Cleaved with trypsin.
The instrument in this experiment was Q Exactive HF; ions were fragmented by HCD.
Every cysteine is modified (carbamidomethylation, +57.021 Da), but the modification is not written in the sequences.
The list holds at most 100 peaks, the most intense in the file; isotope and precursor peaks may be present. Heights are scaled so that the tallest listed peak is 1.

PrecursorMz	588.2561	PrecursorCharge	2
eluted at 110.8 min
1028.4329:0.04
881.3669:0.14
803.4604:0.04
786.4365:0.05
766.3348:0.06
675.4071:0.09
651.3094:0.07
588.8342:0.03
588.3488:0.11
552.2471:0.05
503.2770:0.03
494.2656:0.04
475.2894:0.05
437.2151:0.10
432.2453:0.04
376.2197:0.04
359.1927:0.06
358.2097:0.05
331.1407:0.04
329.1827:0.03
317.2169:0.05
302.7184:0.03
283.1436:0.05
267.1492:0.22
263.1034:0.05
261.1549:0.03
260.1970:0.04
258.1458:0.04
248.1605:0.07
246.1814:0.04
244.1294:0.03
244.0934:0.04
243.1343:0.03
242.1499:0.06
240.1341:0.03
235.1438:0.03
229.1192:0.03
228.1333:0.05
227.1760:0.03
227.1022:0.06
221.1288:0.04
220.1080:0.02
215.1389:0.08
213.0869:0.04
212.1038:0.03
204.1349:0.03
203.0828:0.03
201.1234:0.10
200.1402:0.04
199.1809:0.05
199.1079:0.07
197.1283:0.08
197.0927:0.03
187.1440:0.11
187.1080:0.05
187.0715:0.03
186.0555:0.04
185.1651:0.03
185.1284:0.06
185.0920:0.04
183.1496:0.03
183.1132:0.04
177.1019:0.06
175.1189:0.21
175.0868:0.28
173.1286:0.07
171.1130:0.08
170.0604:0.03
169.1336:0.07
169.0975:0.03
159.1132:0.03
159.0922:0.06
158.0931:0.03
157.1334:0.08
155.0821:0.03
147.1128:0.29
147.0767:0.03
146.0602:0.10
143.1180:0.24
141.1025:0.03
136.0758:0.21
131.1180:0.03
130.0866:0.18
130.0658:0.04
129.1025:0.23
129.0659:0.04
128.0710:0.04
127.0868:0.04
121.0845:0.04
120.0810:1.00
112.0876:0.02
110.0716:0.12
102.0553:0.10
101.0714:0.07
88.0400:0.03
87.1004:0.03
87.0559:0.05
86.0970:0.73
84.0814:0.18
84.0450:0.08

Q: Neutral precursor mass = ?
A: In daltons, 1174.498, from (m/z − 1.00728) × 2.

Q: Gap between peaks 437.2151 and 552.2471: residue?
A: The distance between the peaks is 115.0320, which fits the residue mass of aspartate (D), 115.0269.

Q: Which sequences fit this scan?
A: FFDDVDFDR
Match probability: 99%

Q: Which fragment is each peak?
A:
- immonium D, 88.04
- immonium R-NH3, 112.09
- immonium F, 120.08
- immonium F iso1, 121.08
- y1-NH3, 158.09
- y1, 175.12
- a2, 267.15
- y3, 437.22
- y4, 552.25
- y5, 651.31
- y6, 766.33
- y7, 881.37
- y8, 1028.43

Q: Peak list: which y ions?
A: y1, y3, y4, y5, y6, y7 and y8.

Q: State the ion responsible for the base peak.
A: m/z 120.0810 is immonium F: the immonium ion of phenylalanine.

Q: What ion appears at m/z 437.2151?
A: Peak m/z 437.2151 -> y3: the last 3 residues (FDR), charge 1+.

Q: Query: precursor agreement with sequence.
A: Error in ppm: +3.9 (calculated m/z 588.2538).